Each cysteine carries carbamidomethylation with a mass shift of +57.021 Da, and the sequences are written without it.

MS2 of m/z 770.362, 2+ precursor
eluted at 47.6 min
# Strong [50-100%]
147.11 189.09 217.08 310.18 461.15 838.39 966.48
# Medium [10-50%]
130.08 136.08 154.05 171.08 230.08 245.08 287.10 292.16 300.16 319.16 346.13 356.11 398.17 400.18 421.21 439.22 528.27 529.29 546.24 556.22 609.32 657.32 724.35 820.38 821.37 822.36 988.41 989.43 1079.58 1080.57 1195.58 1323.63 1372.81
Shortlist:
1) SEEDLKNDGIEYK | almost certain
Chemical formula: C65H102N16O27
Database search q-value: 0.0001
Protein match: Dihydrolipoamide dehydrogenase (g.22766, A0A1B6GMW1)
Order taken from the database: S1-E2
Fragment matches: y1-NH3 at 130.08; imm(Y) at 136.08; y1 at 147.11; a2 at 189.09; b2 at 217.08; internal ND at 230.08; internal ED at 245.08; internal NDG at 287.10; y2-H2O at 292.16; internal GIE at 300.16; y2 at 310.18; b3 at 346.13; b7-NH3++ at 400.18; y3-H2O at 421.21; y3 at 439.22; b4 at 461.15; b5-H2O at 556.22; y5 at 609.32; y6 at 724.35; y7-H2O at 820.38; y7-NH3 at 821.37; y7 at 838.39; y8 at 966.48; b9 at 988.41; y9 at 1079.58; y11 at 1323.63

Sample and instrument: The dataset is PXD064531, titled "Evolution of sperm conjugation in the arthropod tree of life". Sample conditions: organism: Cuerna striata; material: spermatostyles (pooled from several males); extract: SDS-PAGE gel slice, in-gel tryptic digest; fraction: gel slice 3. The proteins underwent trypsin digestion. Instrument = Orbitrap Fusion Lumos.